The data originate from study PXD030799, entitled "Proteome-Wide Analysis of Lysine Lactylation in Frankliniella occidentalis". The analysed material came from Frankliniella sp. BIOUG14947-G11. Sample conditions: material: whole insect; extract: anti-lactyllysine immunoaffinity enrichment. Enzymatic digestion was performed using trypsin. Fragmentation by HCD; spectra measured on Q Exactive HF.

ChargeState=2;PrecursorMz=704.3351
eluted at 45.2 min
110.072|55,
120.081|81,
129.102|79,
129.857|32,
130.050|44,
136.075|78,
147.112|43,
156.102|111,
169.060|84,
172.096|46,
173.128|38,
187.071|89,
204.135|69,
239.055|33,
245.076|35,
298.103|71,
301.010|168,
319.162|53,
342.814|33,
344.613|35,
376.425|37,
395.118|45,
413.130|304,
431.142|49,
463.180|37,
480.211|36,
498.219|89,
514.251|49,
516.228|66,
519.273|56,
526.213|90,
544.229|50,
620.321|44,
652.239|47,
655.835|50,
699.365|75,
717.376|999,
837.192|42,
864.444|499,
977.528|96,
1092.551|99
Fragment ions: 147.112 [y1], 204.135 [y2], 319.162 [y3], 519.273 [y4], 620.321 [y5], 717.376 [y6], 864.444 [y7], 977.528 [y8], 1092.551 [y9], 187.071 [b2], 431.142 [b4], 544.229 [b5], 129.102 [y1-18], 699.365 [y6-18], 169.060 [b2-18], 298.103 [b3-18], 413.130 [b4-18], 526.213 [b5-18], 516.228 [a5], 245.076 [int ED], 514.251 [int PTK[+72.0211]D], 120.081 [immonium F]
Proposed sequence: EGEDLFPTK[+72.0211]DGK
Assignment confidence: highly likely, 90%
Also possible: n/a
Elemental formula: C61H94N14O24
Monoisotopic mass: 1406.6565 Da
Share of listed intensity explained: 74%
Backbone bonds with an ion: 10 of 11
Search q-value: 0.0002